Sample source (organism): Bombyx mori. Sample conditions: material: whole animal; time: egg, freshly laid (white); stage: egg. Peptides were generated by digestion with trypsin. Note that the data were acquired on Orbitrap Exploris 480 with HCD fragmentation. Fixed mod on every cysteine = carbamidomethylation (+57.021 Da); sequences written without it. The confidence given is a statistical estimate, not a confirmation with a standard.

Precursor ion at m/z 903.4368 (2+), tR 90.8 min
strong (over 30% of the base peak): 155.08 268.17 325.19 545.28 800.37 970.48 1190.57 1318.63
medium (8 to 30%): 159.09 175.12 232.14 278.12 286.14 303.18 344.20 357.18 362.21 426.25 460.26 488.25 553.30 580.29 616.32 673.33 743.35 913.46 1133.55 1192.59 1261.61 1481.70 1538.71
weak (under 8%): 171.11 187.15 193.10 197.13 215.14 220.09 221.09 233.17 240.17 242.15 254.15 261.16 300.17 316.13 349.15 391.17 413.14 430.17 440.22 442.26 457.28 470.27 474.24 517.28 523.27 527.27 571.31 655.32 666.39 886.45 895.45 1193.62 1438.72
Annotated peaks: 175.12 [y1 +R], 232.14 [y2 +G], 303.18 [y3 +A], 523.27 [y5 +GY], 580.29 [y6 +G], 743.35 [y7 +Y], 800.37 [y8 +G], 913.46 [y9 +L], 970.48 [y10 +G], 1133.55 [y11 +Y], 1190.57 [y12 +G], 1261.61 [y13 +A], 1318.63 [y14 +G], 1481.70 [y15 +Y], 1538.71 [y16 +G], 155.08 [b2 +(+26)-AG], 268.17 [b3 +L], 325.19 [b4 +G], 488.25 [b5 +Y], 545.28 [b6 +G], 616.32 [b7 +A], 673.33 [b8 +G], 527.27 [b6-H2O], 655.32 [b8-H2O], 240.17 [a3], 460.26 [a5], 517.28 [a6], 171.11 [internal-GL], 193.10 [internal-GY-CO], 221.09 [internal-GY], 278.12 [internal-GYG], 349.15 [internal-GYGA]
Proposed sequence: (+26)-AGLGYGAGYGLGYGGYAGR (prob. 0.90)
Mods: an acetaldehyde adduct on the N-terminus; Precursor mass error: +3.2 ppm; Intensity explained: 76%; Cleavages seen: 16 of 18; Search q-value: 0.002